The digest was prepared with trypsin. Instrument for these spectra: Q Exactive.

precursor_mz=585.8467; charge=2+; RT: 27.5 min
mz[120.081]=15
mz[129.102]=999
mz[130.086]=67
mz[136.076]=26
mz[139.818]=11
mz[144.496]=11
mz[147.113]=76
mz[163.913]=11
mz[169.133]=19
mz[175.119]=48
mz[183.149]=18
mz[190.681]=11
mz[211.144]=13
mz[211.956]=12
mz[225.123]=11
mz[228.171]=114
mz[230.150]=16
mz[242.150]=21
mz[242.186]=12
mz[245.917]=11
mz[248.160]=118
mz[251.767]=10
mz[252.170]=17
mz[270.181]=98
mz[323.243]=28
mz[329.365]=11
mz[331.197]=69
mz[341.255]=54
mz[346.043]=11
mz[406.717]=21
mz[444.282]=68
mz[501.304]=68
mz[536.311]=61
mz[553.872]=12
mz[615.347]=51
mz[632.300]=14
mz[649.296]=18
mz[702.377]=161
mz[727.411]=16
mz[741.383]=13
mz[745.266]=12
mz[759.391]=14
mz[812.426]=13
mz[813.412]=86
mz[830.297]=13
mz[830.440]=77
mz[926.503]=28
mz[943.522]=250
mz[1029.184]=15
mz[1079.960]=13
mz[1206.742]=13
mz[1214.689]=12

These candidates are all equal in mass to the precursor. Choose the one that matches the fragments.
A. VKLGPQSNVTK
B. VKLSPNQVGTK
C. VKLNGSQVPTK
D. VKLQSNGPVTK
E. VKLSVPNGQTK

Answer: D, VKLQSNGPVTK. Matches among the b and y ions: 7 for A, 7 for B, 9 for C, 12 for D and 7 for E.

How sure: 99%
Assigned peaks:
147.113,y1
248.160,y2
444.282,y4
501.304,y5
615.347,y6
702.377,y7
830.440,y8
943.522,y9
536.311,y10²⁺
228.171,b2
341.255,b3
727.411,b7
129.102,y1-H2O
130.086,y1-NH3
230.150,y2-H2O
242.150,y5-H2O²⁺
812.426,y8-H2O
813.412,y8-NH3
406.717,y8-H2O²⁺
926.503,y9-NH3
211.144,b2-NH3
323.243,b3-H2O
242.186,int(KL)